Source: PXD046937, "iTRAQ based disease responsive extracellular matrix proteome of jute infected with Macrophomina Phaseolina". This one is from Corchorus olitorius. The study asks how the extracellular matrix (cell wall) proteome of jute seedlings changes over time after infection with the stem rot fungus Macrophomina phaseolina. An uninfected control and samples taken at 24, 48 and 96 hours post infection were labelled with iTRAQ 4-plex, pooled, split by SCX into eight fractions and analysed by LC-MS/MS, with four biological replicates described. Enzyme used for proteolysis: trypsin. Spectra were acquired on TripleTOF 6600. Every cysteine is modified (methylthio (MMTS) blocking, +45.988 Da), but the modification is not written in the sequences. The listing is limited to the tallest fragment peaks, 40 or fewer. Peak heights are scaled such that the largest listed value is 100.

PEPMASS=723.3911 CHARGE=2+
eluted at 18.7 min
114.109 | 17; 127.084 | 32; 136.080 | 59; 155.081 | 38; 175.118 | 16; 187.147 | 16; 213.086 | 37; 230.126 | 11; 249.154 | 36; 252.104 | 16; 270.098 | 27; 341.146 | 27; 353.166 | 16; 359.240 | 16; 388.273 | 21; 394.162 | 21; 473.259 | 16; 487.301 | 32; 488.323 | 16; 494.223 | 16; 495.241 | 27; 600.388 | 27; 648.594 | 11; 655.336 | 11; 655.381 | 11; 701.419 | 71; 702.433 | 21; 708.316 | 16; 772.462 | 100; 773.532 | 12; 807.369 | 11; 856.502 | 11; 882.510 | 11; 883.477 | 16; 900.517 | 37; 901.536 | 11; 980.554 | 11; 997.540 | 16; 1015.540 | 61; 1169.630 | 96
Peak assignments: y1 +R 175.118, y3 +AL 359.240, y4 +Q 487.301, y5 +L 600.388, y6 +T 701.419, y7 +A 772.462, y8 +Q 900.517, y9 +D 1015.540, y11 +GP 1169.630, y8-H2O 882.510, y8-NH3 883.477, y9-H2O 997.540, a2 249.154, int(GP-CO) 127.084, int(GP) 155.081, int(PD) 213.086, int(PDQ) 341.146, y6 isotope 702.433, y8 isotope 901.536
Plausible peptides: {"IYGPDQATLQALR": "high, 99%"}
Chemical formula: C64H104N18O20; Precursor mass error: +0.2 ppm; Intensity explained: 65%; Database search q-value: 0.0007; From protein: glucan endo-1,3-beta-D-glucosidase (COLO4_21319, A0A1R3IU45); Location: 26-38; Residues whose order the peaks leave open: I1-Y2, G3-P4, A11-L12